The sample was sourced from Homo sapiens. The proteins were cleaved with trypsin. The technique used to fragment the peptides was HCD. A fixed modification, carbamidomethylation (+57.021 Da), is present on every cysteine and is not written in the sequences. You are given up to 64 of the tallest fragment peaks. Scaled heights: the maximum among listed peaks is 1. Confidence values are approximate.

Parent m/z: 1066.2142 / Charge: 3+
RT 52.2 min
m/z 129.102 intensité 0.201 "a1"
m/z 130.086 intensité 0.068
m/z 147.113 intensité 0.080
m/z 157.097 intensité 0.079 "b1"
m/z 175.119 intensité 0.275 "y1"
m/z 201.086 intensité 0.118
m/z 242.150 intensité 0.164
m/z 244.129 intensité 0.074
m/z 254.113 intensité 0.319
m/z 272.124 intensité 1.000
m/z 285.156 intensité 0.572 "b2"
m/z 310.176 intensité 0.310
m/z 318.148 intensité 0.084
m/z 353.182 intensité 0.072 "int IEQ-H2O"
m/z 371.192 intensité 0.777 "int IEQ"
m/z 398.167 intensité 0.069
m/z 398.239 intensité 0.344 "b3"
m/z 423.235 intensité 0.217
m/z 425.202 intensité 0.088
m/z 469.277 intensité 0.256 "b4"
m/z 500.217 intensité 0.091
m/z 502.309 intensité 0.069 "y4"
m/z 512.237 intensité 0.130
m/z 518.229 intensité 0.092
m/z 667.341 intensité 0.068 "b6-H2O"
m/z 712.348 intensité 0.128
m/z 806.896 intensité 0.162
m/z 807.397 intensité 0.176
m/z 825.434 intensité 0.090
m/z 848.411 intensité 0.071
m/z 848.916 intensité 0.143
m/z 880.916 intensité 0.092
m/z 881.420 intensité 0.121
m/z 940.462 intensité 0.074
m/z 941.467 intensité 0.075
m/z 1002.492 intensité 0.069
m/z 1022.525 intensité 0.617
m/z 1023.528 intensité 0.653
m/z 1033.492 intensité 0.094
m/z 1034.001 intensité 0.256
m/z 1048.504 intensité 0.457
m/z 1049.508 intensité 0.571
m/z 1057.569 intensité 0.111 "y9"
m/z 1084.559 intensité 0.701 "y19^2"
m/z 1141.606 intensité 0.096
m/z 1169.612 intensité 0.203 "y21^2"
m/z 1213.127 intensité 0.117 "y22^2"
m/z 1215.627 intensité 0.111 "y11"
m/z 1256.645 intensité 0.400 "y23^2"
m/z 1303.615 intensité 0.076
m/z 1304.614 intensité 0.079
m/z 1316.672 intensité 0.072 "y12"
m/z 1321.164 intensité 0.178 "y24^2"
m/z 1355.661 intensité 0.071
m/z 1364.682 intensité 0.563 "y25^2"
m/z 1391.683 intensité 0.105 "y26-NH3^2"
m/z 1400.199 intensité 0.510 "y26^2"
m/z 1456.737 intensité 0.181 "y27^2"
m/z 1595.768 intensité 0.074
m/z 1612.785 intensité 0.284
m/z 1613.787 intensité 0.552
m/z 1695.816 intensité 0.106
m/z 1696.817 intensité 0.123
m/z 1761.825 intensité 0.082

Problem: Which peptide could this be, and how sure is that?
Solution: (+43.01)-IQIASESSGIPERPCVLTGTPESIEQAKR - confident, 99%

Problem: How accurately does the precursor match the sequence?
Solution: With a calculated m/z of 1066.2137, the error comes to +0.4 ppm.

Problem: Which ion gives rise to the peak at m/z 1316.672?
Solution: Peak at m/z 1316.672, assigned y12: the last 12 residues (TGTPESIEQAKR), charge 1+.

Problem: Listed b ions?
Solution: b1, b2, b3 and b4.